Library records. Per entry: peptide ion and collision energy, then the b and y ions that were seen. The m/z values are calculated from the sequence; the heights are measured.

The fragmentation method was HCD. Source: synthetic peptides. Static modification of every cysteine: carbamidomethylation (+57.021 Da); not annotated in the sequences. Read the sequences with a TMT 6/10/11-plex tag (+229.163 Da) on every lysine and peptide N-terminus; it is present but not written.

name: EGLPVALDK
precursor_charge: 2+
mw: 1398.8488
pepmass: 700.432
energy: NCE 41
x: [359.213, 376.276, 416.234, 436.276, 491.303, 529.318, 604.387, 626.371, 675.424, 725.440, 774.492, 796.477, 871.545, 909.561, 984.629, 1024.588, 1041.651]
RelativeIntensity: [390, 999, 999, 10, 270, 919, 210, 120, 330, 230, 80, 170, 579, 60, 20, 120, 80]
label: ["b1", "y1", "b2", "y6++", "y2", "b3", "y3", "b4", "y4", "b5", "y5", "b6", "y6", "b7", "y7", "b8", "y8"]

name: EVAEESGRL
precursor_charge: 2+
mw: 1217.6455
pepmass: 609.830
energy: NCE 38
x: [132.102, 288.203, 345.224, 359.213, 432.257, 458.281, 529.318, 544.283, 561.299, 658.361, 690.342, 761.379, 787.404, 860.447, 874.436, 931.457]
RelativeIntensity: [190, 30, 60, 999, 579, 460, 480, 150, 270, 639, 60, 170, 420, 160, 110, 140]
label: ["y1", "y2", "y3", "b1", "y4", "b2", "b3", "b8++", "y5", "b4", "y6", "y7", "b5", "y8", "b6", "b7"]

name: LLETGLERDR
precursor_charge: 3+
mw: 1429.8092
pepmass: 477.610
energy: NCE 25
x: [175.119, 223.627, 288.148, 290.146, 343.254, 344.690, 373.201, 423.725, 446.247, 456.338, 488.246, 544.788, 585.381, 628.856, 686.429, 743.450, 856.534, 985.577]
RelativeIntensity: [569, 250, 20, 40, 100, 20, 20, 999, 10, 170, 20, 90, 599, 939, 60, 190, 40, 80]
label: ["y1", "y3++", "y4++", "y2", "b1", "y5++", "y6++", "y7++", "y3", "b2", "y8++", "y9++", "b3", "b9++", "b4", "b5", "b6", "b7"]

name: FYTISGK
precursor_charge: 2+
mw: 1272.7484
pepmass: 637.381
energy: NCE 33
x: [376.276, 377.239, 433.297, 520.329, 540.302, 633.413, 641.350, 734.461, 754.434, 841.466, 897.524]
RelativeIntensity: [170, 999, 410, 969, 529, 490, 619, 599, 320, 160, 629]
label: ["y1", "b1", "y2", "y3", "b2", "y4", "b3", "y5", "b4", "b5", "y6"]

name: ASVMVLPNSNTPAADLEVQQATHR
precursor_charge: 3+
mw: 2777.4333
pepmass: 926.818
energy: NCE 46
x: [175.119, 301.207, 312.178, 388.239, 413.226, 484.263, 487.308, 612.321, 618.348, 717.417, 740.380, 830.501, 839.448, 968.491, 1081.575, 1196.602, 1267.639, 1435.729]
RelativeIntensity: [160, 140, 50, 330, 30, 40, 629, 30, 999, 470, 40, 130, 50, 30, 50, 20, 10, 20]
label: ["y1", "b1", "y2", "b2", "y3", "y4", "b3", "y5", "b4", "b5", "y6", "b6", "y7", "y8", "y9", "y10", "y11", "y13"]

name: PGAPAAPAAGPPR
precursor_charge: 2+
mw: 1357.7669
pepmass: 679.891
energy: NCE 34
x: [175.119, 272.172, 369.224, 384.244, 426.246, 455.282, 497.283, 552.334, 623.371, 665.373, 694.409, 736.410, 807.447, 862.498, 904.500, 933.536, 975.537, 990.557, 1032.558]
RelativeIntensity: [70, 10, 90, 270, 70, 999, 20, 10, 120, 180, 320, 60, 40, 60, 779, 110, 70, 200, 100]
label: ["y1", "y2", "y3", "b2", "y4", "b3", "y5", "b4", "b5", "y7", "b6", "y8", "y9", "b8", "y10", "b9", "y11", "b10", "y12"]

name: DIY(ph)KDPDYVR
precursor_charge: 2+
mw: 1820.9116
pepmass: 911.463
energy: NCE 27
x: [175.119, 274.187, 345.197, 437.251, 458.281, 587.302, 649.330, 693.341, 739.368, 764.357, 824.407, 1173.596, 1385.675]
RelativeIntensity: [80, 20, 60, 260, 20, 10, 999, 10, 130, 10, 20, 380, 40]
label: ["y1", "y2", "b1", "y3", "b2", "b5++", "y5", "b7++", "y9++", "y6", "b9++", "b5", "b7"]

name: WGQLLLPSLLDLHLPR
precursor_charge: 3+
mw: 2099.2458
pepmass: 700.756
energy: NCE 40
x: [175.119, 261.661, 272.172, 385.256, 416.250, 432.259, 473.271, 522.315, 532.317, 580.843, 601.330, 635.399, 714.414, 750.426, 827.498, 863.510, 940.582, 976.594, 1063.626, 1124.667, 1160.679, 1273.763]
RelativeIntensity: [80, 40, 240, 110, 80, 20, 110, 130, 20, 20, 979, 450, 999, 180, 509, 160, 140, 80, 130, 10, 420, 30]
label: ["y1", "y4++", "y2", "y3", "b1", "y7++", "b2", "y4", "y9++", "y10++", "b3", "y5", "b4", "y6", "b5", "y7", "b6", "y8", "y9", "b8", "y10", "y11"]

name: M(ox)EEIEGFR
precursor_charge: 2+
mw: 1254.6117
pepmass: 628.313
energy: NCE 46
x: [175.119, 322.187, 377.206, 379.209, 506.248, 508.251, 621.336, 635.291, 748.375, 750.378, 877.417, 879.421, 934.439]
RelativeIntensity: [999, 90, 40, 869, 60, 110, 310, 110, 40, 230, 70, 260, 70]
label: ["y1", "y2", "b1", "y3", "b2", "y4", "y5", "b3", "b4", "y6", "b5", "y7", "b6"]

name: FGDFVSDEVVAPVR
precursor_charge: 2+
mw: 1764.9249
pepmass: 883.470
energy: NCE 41
x: [175.119, 274.187, 371.240, 377.239, 434.260, 442.277, 541.346, 549.287, 640.414, 695.354, 696.355, 769.457, 795.424, 882.456, 884.484, 971.516, 997.483, 1070.584, 1126.525, 1217.652, 1225.594, 1324.662, 1332.679, 1389.701, 1395.699]
RelativeIntensity: [599, 20, 300, 220, 100, 190, 90, 999, 260, 40, 430, 599, 250, 90, 50, 120, 410, 60, 400, 280, 130, 30, 30, 70, 10]
label: ["y1", "y2", "y3", "b1", "b2", "y4", "y5", "b3", "y6", "y13++", "b4", "y7", "b5", "b6", "y8", "y9", "b7", "y10", "b8", "y11", "b9", "b10", "y12", "y13", "b11"]

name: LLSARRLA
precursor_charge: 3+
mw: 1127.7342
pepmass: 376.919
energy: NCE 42
x: [203.139, 258.174, 293.693, 337.209, 343.254, 359.240, 385.758, 393.751, 456.338, 543.370, 614.407, 673.410, 786.494]
RelativeIntensity: [40, 20, 20, 30, 999, 130, 70, 90, 220, 80, 30, 30, 10]
label: ["y2", "y4++", "y5++", "y6++", "b1", "y3", "b5++", "y7++", "b2", "b3", "b4", "y6", "y7"]